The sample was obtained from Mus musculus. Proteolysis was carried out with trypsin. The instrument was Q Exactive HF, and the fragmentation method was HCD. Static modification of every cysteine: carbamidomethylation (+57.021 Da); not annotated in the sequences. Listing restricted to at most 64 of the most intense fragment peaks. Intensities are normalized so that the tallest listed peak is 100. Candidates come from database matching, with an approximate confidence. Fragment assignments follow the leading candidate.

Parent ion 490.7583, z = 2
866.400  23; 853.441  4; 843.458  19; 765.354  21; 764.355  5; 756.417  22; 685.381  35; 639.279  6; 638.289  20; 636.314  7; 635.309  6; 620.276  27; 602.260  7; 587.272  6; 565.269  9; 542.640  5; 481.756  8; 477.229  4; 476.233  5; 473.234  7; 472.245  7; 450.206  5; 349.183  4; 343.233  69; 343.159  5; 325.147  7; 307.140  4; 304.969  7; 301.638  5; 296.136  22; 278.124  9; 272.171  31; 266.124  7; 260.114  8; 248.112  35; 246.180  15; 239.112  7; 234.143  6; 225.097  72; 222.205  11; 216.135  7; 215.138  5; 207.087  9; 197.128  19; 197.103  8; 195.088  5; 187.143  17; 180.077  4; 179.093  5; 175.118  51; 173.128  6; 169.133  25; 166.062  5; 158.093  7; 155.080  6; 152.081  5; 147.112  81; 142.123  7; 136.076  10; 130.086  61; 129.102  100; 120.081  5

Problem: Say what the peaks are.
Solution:
y1 147.112
y2 246.180
y3 343.233
y7 685.381
y8 756.417
y9 843.458
b2 225.097
b3 296.136
b5 450.206
b7 638.289
y1-H2O 129.102
y1-NH3 130.086
b2-H2O 207.087
b3-H2O 278.124
b7-H2O 620.276
a2 197.103
precursor-H2O++ 481.756
internal-PG 155.080
internal-PV-CO 169.133
internal-PV 197.128
internal-PGST 343.159

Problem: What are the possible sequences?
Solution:
- HSAPGSTPVK, very strong, 99%

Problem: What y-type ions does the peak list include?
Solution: y1, y2, y3, y7, y8 and y9.

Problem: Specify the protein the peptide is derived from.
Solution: DNA polymerase epsilon catalytic subunit A (Pole, Q9WVF7), residues 2014 to 2023.

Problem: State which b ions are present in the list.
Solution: b2, b3, b5 and b7.

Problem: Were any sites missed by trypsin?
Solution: None were missed.